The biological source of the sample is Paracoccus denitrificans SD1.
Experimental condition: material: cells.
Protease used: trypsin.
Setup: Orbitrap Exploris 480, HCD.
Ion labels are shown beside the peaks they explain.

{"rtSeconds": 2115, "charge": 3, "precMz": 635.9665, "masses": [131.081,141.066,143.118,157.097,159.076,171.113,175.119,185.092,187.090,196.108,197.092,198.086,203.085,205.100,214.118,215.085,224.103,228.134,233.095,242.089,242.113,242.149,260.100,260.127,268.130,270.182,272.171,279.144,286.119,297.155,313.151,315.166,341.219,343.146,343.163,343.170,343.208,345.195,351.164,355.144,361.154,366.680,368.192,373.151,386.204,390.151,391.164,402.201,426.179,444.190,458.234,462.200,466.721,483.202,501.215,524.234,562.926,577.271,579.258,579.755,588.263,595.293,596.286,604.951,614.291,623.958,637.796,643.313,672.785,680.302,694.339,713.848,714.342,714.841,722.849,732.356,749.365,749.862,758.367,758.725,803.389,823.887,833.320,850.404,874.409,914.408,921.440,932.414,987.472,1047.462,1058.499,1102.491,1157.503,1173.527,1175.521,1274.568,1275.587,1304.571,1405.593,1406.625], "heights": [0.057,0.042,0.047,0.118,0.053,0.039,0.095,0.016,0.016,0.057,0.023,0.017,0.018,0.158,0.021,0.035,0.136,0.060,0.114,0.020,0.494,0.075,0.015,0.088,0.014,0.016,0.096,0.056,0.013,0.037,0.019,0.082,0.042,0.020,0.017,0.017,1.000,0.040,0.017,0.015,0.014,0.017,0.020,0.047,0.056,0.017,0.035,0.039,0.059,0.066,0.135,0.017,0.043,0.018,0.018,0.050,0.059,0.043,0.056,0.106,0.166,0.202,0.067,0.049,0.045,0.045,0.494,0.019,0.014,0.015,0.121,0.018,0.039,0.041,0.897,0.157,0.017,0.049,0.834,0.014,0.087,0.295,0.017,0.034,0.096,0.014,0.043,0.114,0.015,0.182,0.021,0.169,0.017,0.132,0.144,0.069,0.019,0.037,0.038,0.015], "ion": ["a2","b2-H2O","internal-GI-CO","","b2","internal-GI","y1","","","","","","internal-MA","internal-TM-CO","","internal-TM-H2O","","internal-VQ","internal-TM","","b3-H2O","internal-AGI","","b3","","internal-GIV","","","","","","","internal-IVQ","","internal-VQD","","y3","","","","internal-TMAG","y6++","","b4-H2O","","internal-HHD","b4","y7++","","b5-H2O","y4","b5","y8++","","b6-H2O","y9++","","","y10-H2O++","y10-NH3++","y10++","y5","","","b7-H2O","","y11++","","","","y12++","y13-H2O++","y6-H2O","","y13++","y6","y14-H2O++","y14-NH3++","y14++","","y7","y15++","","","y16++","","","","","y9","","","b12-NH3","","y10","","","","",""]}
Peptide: GTTMAGIVQDEAHHDPAR [almost certain, 99%]
PTMs: none | Chemical formula: C78H124N26O28S | Theoretical neutral mass: 1904.8799 Da | Bonds covered: 15 of 17 | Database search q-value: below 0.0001 | From protein: Glucose-methanol-choline oxidoreductase (Pden_4710, A1BB77) | Precursor neutral mass: 1904.878 Da | Residues the ladder does not order: G1-T2, P16-A17